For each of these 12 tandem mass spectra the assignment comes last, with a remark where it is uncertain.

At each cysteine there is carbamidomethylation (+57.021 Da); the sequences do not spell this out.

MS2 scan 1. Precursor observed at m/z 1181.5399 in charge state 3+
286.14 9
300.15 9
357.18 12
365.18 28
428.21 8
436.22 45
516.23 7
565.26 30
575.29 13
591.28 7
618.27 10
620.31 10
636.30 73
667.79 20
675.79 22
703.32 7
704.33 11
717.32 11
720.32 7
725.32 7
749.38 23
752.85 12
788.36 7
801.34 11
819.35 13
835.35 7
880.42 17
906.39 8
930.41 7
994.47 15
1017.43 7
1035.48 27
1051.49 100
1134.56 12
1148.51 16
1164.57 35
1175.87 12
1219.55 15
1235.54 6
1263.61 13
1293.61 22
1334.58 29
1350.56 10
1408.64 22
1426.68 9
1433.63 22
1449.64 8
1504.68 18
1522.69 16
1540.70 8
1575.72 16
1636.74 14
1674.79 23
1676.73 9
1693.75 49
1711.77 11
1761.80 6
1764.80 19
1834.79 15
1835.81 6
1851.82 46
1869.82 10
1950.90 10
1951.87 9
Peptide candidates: {"M[Oxidation]SKEVEDSELADVAAVSAGNNDEIGNMIAEAMSK at M+1": "99%"}
PTMs: oxidation on M1 | Chemical formula: C143H237N39O59S3
Peak assignments:
365.18: y3
436.22: y4
565.26: y5
636.30: y6
749.38: y7
880.42: y8
994.47: y9
1051.49: y10
1164.57: y11
1293.61: y12
1408.64: y13
1522.69: y14
1636.74: y15
1693.75: y16
1764.80: y17
1851.82: y18
1950.90: y19
591.28: b5
720.32: b6
835.35: b7
1235.54: b11
618.27: b11^2
1350.56: b12
675.79: b12^2
1449.64: b13
725.32: b13^2
1504.68: y14-H2O
752.85: y14-H2O^2
1676.73: y16-NH3
1834.79: y18-NH3
428.21: b4-CH4SO
286.14: int ADV
300.15: int LAD
357.18: int ADVA

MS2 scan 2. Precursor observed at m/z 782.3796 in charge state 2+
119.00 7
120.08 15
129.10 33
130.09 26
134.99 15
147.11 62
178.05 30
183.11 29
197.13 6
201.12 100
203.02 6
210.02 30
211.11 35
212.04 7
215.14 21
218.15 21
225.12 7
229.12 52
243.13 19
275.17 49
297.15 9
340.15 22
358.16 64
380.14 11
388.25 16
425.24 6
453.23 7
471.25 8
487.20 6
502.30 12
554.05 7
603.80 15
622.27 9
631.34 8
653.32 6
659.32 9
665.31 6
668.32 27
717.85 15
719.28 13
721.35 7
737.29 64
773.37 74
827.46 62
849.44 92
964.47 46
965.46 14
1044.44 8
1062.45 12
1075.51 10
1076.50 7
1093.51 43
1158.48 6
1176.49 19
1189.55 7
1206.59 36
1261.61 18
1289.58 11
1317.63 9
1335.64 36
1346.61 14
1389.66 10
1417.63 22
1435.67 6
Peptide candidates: {"EVELEDPVENIGAK with a sodium ion in place of a proton (+21.982 Da) (unlocalised)": "90%"}
Peak assignments:
147.11: y1
218.15: y2
275.17: y3
388.25: y4
502.30: y5
631.34: y6
827.46: y8
1093.51: y10
1206.59: y11
603.80: y11^2
1335.64: y12
668.32: y12^2
717.85: y13^2
229.12: b2
358.16: b3
471.25: b4
622.27: b5
737.29: b6
1062.45: b9
1176.49: b10
1289.58: b11
1346.61: b12
1417.63: b13
129.10: y1-H2O
130.09: y1-NH3
1317.63: y12-H2O
659.32: y12-H2O^2
211.11: b2-H2O
340.15: b3-H2O
453.23: b4-H2O
719.28: b6-H2O
1044.44: b9-H2O
1158.48: b10-H2O
201.12: a2
773.37: parent-H2O^2
197.13: int PV
215.14: int EL-CO
225.12: int EL-H2O
243.13: int EL
380.14: int LE[Cation:Na]D

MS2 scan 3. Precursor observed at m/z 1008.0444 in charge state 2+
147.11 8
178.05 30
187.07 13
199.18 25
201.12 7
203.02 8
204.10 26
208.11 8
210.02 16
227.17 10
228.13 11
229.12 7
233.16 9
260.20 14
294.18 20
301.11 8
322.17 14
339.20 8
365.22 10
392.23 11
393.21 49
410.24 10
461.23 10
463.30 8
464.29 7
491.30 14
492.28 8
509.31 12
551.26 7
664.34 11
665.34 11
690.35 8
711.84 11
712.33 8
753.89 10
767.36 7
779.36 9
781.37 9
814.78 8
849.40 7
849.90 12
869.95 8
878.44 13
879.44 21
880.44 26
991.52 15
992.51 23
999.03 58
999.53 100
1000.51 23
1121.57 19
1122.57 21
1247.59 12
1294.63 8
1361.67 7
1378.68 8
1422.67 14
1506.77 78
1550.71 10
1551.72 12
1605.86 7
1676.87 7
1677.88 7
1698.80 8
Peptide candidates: {"QPIAVPSNVTIALEGQDLK with a sodium ion in place of a proton (+21.982 Da) (unlocalised)": "40%"}
Peak assignments:
147.11: y1
260.20: y2
1506.77: y14
753.89: y14^2
1676.87: y16
339.20: b3
410.24: b4
509.31: b5
208.11: b2-H2O
322.17: b3-NH3
392.23: b4-H2O
393.21: b4-NH3
491.30: b5-H2O
492.28: b5-NH3
999.03: parent-H2O^2
999.53: parent-NH3^2
201.12: int VT
229.12: int DL
301.11: int GQD
1677.88: y16 iso1

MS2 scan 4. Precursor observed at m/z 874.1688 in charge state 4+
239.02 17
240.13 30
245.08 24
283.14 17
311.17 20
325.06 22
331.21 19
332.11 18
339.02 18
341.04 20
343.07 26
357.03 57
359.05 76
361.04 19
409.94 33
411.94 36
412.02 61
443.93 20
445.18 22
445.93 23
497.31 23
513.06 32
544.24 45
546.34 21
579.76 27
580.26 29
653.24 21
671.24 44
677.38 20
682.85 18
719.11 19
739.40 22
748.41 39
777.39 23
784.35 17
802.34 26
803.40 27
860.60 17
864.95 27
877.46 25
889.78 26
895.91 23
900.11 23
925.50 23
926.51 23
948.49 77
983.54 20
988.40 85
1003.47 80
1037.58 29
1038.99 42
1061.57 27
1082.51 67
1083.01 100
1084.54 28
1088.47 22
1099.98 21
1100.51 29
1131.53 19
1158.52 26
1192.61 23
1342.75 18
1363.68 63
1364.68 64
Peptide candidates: {"EVEDSELADVAAVSAGNNDEIGNMIAEAMSKVGR at M+2": "90%"}
PTMs: none | Chemical formula: C142H235N41O57S2
Peak assignments:
331.21: y3
546.34: y5
677.38: y6
748.41: y7
877.46: y8
948.49: y9
1061.57: y10
1192.61: y11
1363.68: y13
803.40: y15^2
1003.47: y19^2
1038.99: y20^2
1082.51: y21^2
802.34: b7
988.40: b9
1158.52: b11
671.24: b6-H2O
332.11: int EDS
1083.01: y21^2 iso1
1364.68: y13 iso1

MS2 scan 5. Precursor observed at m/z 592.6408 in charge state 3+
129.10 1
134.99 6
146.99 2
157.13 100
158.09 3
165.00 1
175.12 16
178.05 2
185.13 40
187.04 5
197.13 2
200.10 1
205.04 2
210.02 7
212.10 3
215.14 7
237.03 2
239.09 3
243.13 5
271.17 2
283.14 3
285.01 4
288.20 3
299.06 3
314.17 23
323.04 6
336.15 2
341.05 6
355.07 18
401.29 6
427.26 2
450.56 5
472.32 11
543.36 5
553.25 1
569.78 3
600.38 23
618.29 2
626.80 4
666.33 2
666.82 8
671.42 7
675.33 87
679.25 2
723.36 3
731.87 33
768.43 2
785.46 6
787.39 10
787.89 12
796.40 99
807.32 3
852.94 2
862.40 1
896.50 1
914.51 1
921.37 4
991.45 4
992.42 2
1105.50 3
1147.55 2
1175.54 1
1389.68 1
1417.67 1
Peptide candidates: no reliable match

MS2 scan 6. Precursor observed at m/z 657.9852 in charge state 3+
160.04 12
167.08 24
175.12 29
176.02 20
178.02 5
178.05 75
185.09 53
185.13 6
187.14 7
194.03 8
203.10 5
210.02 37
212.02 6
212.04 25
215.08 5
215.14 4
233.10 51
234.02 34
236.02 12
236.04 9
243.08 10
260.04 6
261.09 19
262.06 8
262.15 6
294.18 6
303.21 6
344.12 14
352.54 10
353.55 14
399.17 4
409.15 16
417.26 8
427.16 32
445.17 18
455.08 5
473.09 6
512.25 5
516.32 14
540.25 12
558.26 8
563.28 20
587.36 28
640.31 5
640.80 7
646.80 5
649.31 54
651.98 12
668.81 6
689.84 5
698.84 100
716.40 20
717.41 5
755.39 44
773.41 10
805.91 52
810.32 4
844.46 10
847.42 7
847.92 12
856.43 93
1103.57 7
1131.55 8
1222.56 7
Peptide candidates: {"EMTTIVGDGTTQEAVNKR and a sodium ion in place of a proton (+21.982 Da), position not fixed by the fragments": "90%"}
Peak assignments:
175.12: y1
303.21: y2
417.26: y3
516.32: y4
587.36: y5
294.18: y5^2
716.40: y6
844.46: y7
1103.57: y10
649.31: y12^2
698.84: y13^2
755.39: y14^2
805.91: y15^2
856.43: y16^2
261.09: b2
1222.56: y11-H2O
640.31: y12-H2O^2
640.80: y12-NH3^2
689.84: y13-H2O^2
847.42: y16-H2O^2
847.92: y16-NH3^2
243.08: b2-H2O
344.12: b3-H2O
445.17: b4-H2O
558.26: b5-H2O
233.10: a2
651.98: parent-H2O^3
185.09: int TT-H2O
187.14: int TI-CO
203.10: int TT
215.14: int TI

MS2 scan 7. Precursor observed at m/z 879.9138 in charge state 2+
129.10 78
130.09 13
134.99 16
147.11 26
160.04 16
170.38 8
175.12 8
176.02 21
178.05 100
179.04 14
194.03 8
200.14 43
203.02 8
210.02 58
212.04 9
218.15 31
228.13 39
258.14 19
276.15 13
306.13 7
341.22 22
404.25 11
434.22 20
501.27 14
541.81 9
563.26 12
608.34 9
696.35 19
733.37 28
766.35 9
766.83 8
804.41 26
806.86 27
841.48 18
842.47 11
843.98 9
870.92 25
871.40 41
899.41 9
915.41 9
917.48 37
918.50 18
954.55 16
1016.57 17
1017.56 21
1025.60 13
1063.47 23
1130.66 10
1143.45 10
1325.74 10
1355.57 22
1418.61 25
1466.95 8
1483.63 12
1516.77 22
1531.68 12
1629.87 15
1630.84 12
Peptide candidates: {"NLIEQAEQDYEKEK + a sodium ion in place of a proton (+21.982 Da) (site open)": "40%"}
Peak assignments:
147.11: y1
276.15: y2
404.25: y3
696.35: y5
1418.61: y11
1531.68: y12
766.35: y12^2
228.13: b2
341.22: b3
1063.47: b9
1355.57: b11
806.86: b13^2
129.10: y1-H2O
130.09: y1-NH3
258.14: y2-H2O
200.14: a2
871.40: parent-NH3^2

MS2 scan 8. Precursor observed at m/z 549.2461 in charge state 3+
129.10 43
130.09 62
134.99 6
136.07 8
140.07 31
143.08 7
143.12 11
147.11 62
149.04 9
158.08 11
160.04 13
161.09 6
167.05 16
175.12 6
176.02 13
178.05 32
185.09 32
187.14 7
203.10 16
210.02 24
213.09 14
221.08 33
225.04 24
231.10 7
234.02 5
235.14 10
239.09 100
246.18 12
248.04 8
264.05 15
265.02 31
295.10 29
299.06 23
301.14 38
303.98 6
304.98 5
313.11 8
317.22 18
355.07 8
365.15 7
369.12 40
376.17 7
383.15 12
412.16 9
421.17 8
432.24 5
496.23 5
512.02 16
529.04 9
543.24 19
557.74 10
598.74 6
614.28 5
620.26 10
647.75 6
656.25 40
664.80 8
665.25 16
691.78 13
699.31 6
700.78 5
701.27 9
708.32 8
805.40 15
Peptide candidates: {"ETSTIVGDGSTQDAVK + a calcium ion in place of two protons (+37.947 Da) (site open)": "90%"}
Peak assignments:
147.11: y1
246.18: y2
317.22: y3
432.24: y4
805.40: y8
557.74: y11^2
614.28: y12^2
664.80: y13^2
708.32: y14^2
231.10: b2
129.10: y1-H2O
130.09: y1-NH3
699.31: y14-H2O^2
213.09: b2-H2O
203.10: a2
543.24: parent-H2O^3

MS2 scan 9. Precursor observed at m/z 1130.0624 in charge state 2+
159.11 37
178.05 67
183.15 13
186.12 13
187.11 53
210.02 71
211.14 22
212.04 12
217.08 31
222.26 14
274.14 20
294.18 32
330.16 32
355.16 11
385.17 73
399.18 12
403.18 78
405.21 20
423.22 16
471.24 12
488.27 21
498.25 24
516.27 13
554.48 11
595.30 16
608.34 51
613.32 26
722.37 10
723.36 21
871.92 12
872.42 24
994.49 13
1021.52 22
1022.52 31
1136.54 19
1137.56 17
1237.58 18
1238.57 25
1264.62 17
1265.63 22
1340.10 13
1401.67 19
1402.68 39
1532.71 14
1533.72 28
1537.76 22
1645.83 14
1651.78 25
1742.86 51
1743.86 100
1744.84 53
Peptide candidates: {"SVSELPIMHQDWLN[Deamidated]GKEFK": "99%"}
PTMs: deamidation on N14 | Chemical formula: C102H155N25O31S | Precursor error: +2.7 ppm
Peak assignments:
294.18: y2
423.22: y3
608.34: y5
723.36: y6
1022.52: y8
1137.56: y9
1265.63: y10
1402.68: y11
1533.72: y12
1743.86: y14
872.42: y14^2
187.11: b2
274.14: b3
403.18: b4
516.27: b5
613.32: b6
994.49: b9
1237.58: b11
1651.78: b14
405.21: y3-H2O
385.17: b4-H2O
498.25: b5-H2O
595.30: b6-H2O
159.11: a2
488.27: a5
183.15: int LP-CO
186.12: int GK
211.14: int LP
217.08: int SE
330.16: int SEL

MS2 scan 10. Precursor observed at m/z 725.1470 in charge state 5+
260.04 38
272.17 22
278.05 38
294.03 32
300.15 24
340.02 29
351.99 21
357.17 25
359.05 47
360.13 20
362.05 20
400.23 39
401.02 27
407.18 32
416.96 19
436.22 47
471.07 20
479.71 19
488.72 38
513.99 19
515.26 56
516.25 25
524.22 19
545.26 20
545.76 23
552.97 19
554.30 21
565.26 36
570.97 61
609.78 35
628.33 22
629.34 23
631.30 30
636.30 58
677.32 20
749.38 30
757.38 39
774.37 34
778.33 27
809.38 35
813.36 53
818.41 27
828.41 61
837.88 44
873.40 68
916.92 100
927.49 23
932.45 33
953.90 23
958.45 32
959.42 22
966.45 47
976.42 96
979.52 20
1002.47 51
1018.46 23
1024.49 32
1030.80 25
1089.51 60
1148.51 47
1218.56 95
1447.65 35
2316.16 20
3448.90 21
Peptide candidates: {"LMSKEVEDSELADVAAVSAGNNHEVGSMIAEAMSK at M+2": "90%"}
PTMs: none | Chemical formula: C149H247N41O57S3
Peak assignments:
436.22: y4
565.26: y5
636.30: y6
749.38: y7
1024.49: y10
837.88: y16^2
873.40: y17^2
916.92: y18^2
966.45: y19^2
932.45: b8
1148.51: b10
631.30: b11^2
1447.65: b13
809.38: b15^2
300.15: int LAD
357.17: int ADVA

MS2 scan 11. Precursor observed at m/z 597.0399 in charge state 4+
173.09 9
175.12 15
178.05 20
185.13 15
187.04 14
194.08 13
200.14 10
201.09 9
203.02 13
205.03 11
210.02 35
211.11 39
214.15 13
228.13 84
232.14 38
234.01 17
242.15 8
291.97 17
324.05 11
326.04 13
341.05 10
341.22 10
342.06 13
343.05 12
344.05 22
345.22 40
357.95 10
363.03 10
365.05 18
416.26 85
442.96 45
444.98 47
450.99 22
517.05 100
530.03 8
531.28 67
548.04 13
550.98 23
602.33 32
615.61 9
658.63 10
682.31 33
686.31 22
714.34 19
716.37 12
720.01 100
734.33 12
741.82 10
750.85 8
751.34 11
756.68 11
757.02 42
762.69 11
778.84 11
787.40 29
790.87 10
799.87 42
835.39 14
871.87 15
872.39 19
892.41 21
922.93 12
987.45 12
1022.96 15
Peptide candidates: {"VQLAETYLSQAALGDANADAIGR with a calcium ion in place of two protons (+37.947 Da) (unlocalised)": "90%"}
Peak assignments:
175.12: y1
232.14: y2
345.22: y3
416.26: y4
531.28: y5
602.33: y6
716.37: y7
787.40: y8
734.33: y15^2
790.87: y16^2
872.39: y17^2
922.93: y18^2
987.45: y19^2
1022.96: y20^2
228.13: b2
341.22: b3
211.11: b2-NH3
200.14: a2
242.15: int ALG

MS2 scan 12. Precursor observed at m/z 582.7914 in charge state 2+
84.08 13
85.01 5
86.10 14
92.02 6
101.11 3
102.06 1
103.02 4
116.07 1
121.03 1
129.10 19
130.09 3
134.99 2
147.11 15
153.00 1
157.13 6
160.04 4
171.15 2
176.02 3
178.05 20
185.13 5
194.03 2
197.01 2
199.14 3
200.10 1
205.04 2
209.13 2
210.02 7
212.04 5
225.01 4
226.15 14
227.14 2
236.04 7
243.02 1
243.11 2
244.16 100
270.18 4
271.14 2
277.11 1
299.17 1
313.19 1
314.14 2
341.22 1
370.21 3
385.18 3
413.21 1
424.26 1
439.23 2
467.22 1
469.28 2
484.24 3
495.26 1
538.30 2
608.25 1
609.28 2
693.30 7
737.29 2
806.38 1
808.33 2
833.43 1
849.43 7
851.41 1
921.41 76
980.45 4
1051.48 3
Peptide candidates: {"LAEEIDIDPK plus a sodium ion in place of a proton (+21.982 Da), site not determined": "90%"}
Peak assignments:
147.11: y1
244.16: y2
609.28: y5
851.41: y7
980.45: y8
1051.48: y9
185.13: b2
693.30: b6
806.38: b7
921.41: b8
129.10: y1-H2O
130.09: y1-NH3
226.15: y2-H2O
227.14: y2-NH3
157.13: a2
84.08: Imm-K-NH3
86.10: Imm-L/I
101.11: Imm-K
102.06: Imm-E

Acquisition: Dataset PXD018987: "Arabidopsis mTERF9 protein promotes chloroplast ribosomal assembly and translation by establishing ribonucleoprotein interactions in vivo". Sample from Arabidopsis thaliana. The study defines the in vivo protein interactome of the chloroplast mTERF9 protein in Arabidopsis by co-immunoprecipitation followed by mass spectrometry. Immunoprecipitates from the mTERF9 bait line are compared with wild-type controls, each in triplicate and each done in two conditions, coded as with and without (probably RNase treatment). Proteolysis: trypsin. The peptides were measured on Q Exactive.